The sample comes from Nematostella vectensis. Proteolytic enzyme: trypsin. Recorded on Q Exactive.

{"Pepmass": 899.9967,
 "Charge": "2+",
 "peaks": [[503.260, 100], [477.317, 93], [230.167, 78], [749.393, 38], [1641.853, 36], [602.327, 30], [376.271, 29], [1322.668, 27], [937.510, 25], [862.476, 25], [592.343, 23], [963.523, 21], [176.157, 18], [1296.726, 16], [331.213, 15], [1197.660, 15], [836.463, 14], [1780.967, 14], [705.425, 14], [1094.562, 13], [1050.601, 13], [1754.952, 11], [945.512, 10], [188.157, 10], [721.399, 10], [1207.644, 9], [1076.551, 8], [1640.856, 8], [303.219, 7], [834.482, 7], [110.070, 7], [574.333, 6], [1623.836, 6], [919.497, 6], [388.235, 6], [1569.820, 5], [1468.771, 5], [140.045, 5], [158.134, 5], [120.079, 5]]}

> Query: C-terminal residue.
K = lysine.

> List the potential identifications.
(tmt)-TGDVFLTMIDTK(tmt)
Reliability: 99%

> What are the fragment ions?
m/z 376.271: y1
m/z 477.317: y2
m/z 592.343: y3
m/z 705.425: y4
m/z 836.463: y5
m/z 937.510: y6
m/z 1050.601: y7
m/z 1197.660: y8
m/z 1296.726: y9
m/z 1468.771: y11
m/z 331.213: b1
m/z 388.235: b2
m/z 503.260: b3
m/z 602.327: b4
m/z 749.393: b5
m/z 862.476: b6
m/z 963.523: b7
m/z 1094.562: b8
m/z 1207.644: b9
m/z 1322.668: b10
m/z 574.333: y3-H2O
m/z 919.497: y6-H2O
m/z 945.512: b7-H2O
m/z 1076.551: b8-H2O
m/z 303.219: a1
m/z 721.399: a5
m/z 834.482: a6
m/z 120.079: imm(F)
m/z 230.167: intact tag

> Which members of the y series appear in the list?
y1, y2, y3, y4, y5, y6, y7, y8, y9 and y11.

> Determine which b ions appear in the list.
b1, b2, b3, b4, b5, b6, b7, b8, b9 and b10.